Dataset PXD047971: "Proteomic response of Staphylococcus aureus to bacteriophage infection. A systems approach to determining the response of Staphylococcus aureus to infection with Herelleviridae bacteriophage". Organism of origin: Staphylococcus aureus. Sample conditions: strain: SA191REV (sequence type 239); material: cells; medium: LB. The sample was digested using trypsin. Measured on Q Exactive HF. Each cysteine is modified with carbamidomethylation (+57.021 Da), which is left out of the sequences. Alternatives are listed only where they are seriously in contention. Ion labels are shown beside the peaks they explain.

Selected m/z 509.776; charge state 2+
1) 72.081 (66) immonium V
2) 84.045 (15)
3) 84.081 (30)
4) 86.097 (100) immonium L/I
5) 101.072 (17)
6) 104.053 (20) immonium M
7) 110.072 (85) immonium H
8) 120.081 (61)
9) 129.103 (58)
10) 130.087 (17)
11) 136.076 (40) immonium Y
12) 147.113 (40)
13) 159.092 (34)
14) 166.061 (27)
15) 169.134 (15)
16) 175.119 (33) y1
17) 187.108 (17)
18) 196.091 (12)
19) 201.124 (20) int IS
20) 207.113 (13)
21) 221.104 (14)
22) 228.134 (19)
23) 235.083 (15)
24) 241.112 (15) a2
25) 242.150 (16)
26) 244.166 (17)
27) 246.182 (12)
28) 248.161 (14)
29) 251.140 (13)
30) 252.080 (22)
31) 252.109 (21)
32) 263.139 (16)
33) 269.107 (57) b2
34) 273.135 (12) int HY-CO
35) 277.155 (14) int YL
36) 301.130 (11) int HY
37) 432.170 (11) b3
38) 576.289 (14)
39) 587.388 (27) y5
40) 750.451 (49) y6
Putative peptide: MHYLVISR
How sure: tentative
Lower-ranked matches: MHYLVVTR - doubtful
More than one sequence is compatible with the scan.